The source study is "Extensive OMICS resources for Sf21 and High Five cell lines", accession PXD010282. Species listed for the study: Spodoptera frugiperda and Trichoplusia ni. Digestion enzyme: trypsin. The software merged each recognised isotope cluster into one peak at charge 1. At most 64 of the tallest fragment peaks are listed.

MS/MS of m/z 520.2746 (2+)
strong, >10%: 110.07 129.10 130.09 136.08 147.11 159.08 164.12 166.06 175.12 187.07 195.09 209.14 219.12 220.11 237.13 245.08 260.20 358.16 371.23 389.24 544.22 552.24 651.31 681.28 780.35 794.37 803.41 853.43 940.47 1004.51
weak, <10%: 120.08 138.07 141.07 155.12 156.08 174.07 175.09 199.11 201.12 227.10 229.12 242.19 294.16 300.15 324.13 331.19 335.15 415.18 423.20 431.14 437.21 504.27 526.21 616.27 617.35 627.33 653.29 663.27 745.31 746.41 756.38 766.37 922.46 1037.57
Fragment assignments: 147.11: y1; 260.20: y2; 389.24: y3; 504.27: y4; 617.35: y5; 803.41: y7; 940.47: y8; 237.13: b2; 294.16: b3; 423.20: b4; 651.31: b6; 780.35: b7; 129.10: y1-H2O; 130.09: y1-NH3; 242.19: y2-H2O; 371.23: y3-H2O; 922.46: y8-H2O; 209.14: a2; 159.08: int GE-CO; 187.07: int GE; 195.09: int HG; 201.12: int LD-CO; 229.12: int LD; 245.08: int DE; 300.15: int GEL; 324.13: int HGE; 358.16: int ELD; 415.18: int GELD; 437.21: int HGEL; 110.07: imm. H
Top candidate: VHGELDELK (confident, 99%)
Modifications: none | Chemical formula: C45H74N12O16 | Bond coverage: 8 of 8 | Protein match: Vesicle-associated membrane protein 7 (LOC118263355, A0A2H1VBH0) | Species: Spodoptera frugiperda | Observed mass: 1038.535 Da | Residues whose order the peaks leave open: none